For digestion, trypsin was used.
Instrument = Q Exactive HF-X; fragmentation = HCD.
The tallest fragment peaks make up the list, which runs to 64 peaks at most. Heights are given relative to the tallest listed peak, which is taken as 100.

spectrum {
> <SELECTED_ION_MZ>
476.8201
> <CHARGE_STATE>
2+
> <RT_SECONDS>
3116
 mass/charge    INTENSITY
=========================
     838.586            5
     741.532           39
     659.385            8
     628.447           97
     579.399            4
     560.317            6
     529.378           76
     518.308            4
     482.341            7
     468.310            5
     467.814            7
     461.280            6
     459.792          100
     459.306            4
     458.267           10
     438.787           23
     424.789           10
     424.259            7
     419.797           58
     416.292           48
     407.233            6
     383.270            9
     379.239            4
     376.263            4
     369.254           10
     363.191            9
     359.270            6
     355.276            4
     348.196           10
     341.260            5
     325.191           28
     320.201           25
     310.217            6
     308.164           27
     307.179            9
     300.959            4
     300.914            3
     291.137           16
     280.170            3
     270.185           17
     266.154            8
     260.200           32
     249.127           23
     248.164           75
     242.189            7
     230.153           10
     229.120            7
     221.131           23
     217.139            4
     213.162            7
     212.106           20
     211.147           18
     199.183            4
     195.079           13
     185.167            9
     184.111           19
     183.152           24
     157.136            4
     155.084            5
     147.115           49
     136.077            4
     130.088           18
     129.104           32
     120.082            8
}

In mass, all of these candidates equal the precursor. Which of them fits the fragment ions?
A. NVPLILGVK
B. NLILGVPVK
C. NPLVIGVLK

Answer: C

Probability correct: 0.99
Fragment matches: y1 = 147.115, y2 = 260.200, y3 = 359.270, y4 = 416.292, y5 = 529.378, y6 = 628.447, y7 = 741.532, y8 = 838.586, y8++ = 419.797, b2 = 212.106, b3 = 325.191, b4 = 424.259, y1-H2O = 129.104, y1-NH3 = 130.088, y2-H2O = 242.189, y3-H2O = 341.260, b2-NH3 = 195.079, b3-H2O = 307.179, b3-NH3 = 308.164, b4-NH3 = 407.233, a2 = 184.111, precursor-H2O++ = 467.814, precursor-NH3++ = 468.310, internal PL-CO = 183.152, internal LV-CO = 185.167, internal PL = 211.147, internal LV = 213.162, internal VIG = 270.185, internal PLV = 310.217, internal VIGV = 369.254, internal LVIG = 383.270